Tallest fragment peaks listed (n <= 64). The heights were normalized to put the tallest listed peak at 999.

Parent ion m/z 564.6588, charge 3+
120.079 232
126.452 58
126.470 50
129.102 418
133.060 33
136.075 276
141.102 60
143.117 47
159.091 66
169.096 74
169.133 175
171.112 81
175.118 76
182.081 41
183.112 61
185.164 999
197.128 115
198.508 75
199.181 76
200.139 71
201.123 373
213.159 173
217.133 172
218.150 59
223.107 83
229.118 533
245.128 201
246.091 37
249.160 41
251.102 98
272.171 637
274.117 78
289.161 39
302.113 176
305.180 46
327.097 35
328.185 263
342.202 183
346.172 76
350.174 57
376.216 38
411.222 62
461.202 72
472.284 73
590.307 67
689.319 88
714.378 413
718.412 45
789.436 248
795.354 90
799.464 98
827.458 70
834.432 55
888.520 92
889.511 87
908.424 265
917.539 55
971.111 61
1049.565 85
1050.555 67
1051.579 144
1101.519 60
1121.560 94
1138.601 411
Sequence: VLDLISYVAKVDASKA
Conf.: near certain, 99%
Error: +2.4 ppm | Share of listed intensity explained: 39% | Backbone bonds with an ion: 11 of 15 | Source protein: Glyceraldehyde-3-phosphate dehydrogenase (GPD, Q8WZN0) | Position in protein: 323-338 | Observed mass: 1690.955 Da | Residues the ladder does not order: V1-L2, V11-D12, K15-A16
Fragment assignments:
185.164	a(2)
1138.601	y(11)
201.123	y(2)-NH3
136.075	imm(Y)
328.185	b(3)
789.436	y(8)
342.202	internal-LDL
213.159	b(2)
1051.579	y(10)
1121.560	y(11)-NH3
888.520	y(9)
200.139	y(2)-H2O
590.307	y(6)
218.150	y(2)
305.180	y(3)
718.412	y(7)
376.216	y(4)

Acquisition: Organism(s): Sordaria macrospora. Proteins were subjected to digestion with trypsin.